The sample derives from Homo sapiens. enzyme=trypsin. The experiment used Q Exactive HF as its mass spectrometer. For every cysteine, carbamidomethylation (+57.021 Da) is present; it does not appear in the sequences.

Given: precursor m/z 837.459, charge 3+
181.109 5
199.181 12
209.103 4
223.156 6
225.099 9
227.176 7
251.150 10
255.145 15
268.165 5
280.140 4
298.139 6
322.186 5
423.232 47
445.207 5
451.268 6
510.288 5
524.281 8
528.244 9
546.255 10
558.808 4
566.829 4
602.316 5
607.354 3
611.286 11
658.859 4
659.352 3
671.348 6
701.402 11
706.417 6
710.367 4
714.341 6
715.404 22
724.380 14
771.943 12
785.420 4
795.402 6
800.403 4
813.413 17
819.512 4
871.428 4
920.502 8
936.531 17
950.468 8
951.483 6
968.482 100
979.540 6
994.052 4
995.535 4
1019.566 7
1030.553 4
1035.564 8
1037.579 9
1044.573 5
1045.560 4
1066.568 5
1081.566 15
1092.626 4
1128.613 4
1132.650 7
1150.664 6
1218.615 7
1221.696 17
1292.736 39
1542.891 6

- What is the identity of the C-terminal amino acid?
  H, that is, histidine.

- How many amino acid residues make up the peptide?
  The peptide has 23 residues.

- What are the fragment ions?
  y2 255.145, y4 423.232, y5 524.281, y6 671.348, y7 800.403, y8 871.428, y9 968.482, y10 1081.566, y11 1218.615, y19^2 1030.553, b2 227.176, b4 451.268, b5 611.286, b6 724.380, b8 936.531, b9 1037.579, b10 1150.664, b11 1221.696, b12 1292.736, b13^2 715.404, b14 1542.891, b14^2 771.943, b17^2 920.502, b18^2 994.052, b19^2 1044.573, b21^2 1128.613, y9-H2O 950.468, b9-H2O 1019.566, b9-H2O^2 510.288, b10-H2O 1132.650, b10-H2O^2 566.829, b19-H2O^2 1035.564, a2 199.181, internal-AH-CO 181.109, internal-AH 209.103, internal-HL-CO 223.156, internal-SH 225.099, internal-HL 251.150, internal-PAV 268.165, internal-AAH 280.140, internal-PAE 298.139, internal-AHL 322.186, internal-PAEF 445.207, internal-PAEFT 546.255

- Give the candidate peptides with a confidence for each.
  LLSHCLLVTLAAHLPAEFTPAVH
Confidence in the match: 0.99
Next best: none

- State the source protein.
  Hemoglobin subunit alpha (HBA1, P69905), residues 101 to 123.